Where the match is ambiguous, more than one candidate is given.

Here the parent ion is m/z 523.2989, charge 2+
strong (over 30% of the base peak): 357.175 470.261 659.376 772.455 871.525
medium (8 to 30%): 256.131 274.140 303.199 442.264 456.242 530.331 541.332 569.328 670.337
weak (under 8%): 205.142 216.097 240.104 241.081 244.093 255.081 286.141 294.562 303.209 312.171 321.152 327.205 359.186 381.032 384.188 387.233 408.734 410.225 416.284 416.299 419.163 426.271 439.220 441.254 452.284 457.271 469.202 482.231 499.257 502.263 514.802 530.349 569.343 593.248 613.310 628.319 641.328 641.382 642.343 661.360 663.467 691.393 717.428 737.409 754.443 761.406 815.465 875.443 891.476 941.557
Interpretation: SSVLENIVGK
Assignment confidence: 99%
Also possible: -
Modified residues: none
Monoisotopic mass: 1044.5815 Da
Share of listed intensity explained: 61%
Bonds covered: 6 of 9
Protein: Dynamin-related protein dnm1 (dnm1, Q09748)
Location: 40-49
Species: Schizosaccharomyces pombe
Precursor neutral mass: 1044.583 Da
Peak annotations: 216.097 (internal-EN-CO); 244.093 (internal-EN); 256.131 (b3-H2O); 274.140 (b3); 303.199 (y3); 327.205 (internal-NIV); 357.175 (internal-LEN); 416.284 (y4); 456.242 (internal-VLEN); 470.261 (internal-LENI); 530.331 (y5); 642.343 (y6-NH3); 659.376 (y6); 754.443 (y7-H2O); 772.455 (y7); 871.525 (y8)

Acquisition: organism=Schizosaccharomyces pombe 927. Sample details: material: mitochondria; extract: anti-cMyc immunoprecipitate. The protein sample was treated with trypsin for digestion. Analysis was carried out on timsTOF Pro.